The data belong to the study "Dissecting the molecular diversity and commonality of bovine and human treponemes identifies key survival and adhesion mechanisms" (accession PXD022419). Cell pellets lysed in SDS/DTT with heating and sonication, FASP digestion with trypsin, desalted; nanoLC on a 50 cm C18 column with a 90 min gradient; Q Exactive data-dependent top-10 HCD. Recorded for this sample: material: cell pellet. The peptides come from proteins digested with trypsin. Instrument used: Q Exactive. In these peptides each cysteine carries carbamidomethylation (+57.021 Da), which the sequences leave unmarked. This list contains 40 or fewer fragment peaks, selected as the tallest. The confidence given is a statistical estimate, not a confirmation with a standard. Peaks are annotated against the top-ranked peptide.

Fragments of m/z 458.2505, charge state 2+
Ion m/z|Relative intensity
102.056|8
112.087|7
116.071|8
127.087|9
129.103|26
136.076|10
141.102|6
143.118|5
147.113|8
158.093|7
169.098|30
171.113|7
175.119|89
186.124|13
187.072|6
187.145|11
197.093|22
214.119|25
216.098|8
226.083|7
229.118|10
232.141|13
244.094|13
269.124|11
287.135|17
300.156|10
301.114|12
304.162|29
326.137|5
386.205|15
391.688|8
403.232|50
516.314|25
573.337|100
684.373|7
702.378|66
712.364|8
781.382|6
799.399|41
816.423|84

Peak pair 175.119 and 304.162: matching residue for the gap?
gap=129.043; residue=glutamate (E); residue mass=129.043

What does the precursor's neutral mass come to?
914.486 Da, from (m/z − 1.00728) × 2.

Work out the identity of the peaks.
ion	m/z
y1	175.12
y2	304.16
y3	403.23
y4	516.31
y5	573.34
y6	702.38
y7	816.42
b2	214.12
y1-17	158.09
y2-17	287.14
y3-17	386.21
y6-18	684.37
y7-17	799.40
b2-17	197.09
b3-17	326.14
a2	186.12
int GL-28	143.12
int GL	171.11
int EG	187.07
int NE-28	216.10
int NE-18	226.08
int VE	229.12
int NE	244.09
int EGL	300.16
int NEG	301.11
immonium E	102.06
immonium R-17	112.09

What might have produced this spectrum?
- VNEGLVER, very high

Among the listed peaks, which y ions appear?
y1, y2, y3, y4, y5, y6 and y7.

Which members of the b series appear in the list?
b2.

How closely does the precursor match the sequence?
Error +4.7 ppm vs. calculated m/z 458.2483.